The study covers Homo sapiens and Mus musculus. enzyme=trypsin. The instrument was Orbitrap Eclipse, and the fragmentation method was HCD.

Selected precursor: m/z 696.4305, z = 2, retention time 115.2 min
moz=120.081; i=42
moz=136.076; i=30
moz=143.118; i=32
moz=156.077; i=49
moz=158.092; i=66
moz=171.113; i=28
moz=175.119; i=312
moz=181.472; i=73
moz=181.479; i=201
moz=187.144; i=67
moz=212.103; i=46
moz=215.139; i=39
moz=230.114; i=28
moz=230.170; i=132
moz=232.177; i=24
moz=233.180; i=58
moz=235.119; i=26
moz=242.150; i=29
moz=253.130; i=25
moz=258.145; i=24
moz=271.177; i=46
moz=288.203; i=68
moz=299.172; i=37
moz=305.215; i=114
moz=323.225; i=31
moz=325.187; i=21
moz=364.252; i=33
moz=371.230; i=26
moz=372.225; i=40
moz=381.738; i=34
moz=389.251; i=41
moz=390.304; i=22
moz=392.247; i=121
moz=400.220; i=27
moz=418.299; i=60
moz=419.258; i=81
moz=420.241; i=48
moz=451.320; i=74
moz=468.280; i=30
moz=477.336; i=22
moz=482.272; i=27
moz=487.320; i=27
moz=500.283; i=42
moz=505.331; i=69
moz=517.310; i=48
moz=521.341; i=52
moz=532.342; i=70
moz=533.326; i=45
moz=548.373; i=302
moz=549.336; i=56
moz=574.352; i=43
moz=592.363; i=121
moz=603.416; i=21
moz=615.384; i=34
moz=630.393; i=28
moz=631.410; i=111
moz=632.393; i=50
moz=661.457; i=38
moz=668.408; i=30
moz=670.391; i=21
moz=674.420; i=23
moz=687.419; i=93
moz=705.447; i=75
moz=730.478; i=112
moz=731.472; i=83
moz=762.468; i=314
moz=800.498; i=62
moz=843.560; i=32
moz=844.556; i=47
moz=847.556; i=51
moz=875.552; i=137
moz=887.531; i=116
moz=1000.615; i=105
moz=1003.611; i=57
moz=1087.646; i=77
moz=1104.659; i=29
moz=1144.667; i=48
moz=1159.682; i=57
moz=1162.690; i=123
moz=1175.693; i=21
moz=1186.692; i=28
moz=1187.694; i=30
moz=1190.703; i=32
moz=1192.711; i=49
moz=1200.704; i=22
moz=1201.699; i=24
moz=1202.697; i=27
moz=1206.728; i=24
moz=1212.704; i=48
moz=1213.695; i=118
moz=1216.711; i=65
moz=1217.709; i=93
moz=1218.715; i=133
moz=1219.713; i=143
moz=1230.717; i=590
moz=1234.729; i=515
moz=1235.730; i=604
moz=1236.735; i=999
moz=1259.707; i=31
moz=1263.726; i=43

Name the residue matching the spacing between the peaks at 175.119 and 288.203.
The spacing comes out at 113.084. That corresponds to leucine or isoleucine (L/I), residue mass 113.084.

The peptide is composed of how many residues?
Residue count: 10.

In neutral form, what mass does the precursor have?
1390.846 Da, which is the difference m/z − 1.00728 multiplied by 2.

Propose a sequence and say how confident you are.
(+304.21)-SLSLGLQTLR
Conf.: confident, 99%

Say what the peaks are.
762.468 b5, 175.119 y1, 875.552 b6, 592.363 b3, 392.247 b1, 887.531 y8, 305.215 whole tag, 1000.615 y9, 687.419 y6, 705.447 b4, 505.331 b2, 288.203 y2, 158.092 y1-NH3, 800.498 y7, 1003.611 b7, 847.556 a6, 517.310 y4, 271.177 y2-NH3, 574.352 b3-H2O, 500.283 y4-NH3, 389.251 y3, 372.225 y3-NH3, 299.172 internal GLQ, 364.252 a1, 1104.659 b8, 630.393 y5, 400.220 internal GLQT, 487.320 b2-H2O, 371.230 internal LSLG, 258.145 internal SLG, 477.336 a2, 670.391 y6-NH3

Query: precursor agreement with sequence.
The mass error is -0.3 ppm, as the calculated m/z is 696.4307.

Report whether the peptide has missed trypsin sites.
There are none.

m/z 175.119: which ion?
m/z 175.119 is labelled y1, which refers to the last residue (R), charge 1+.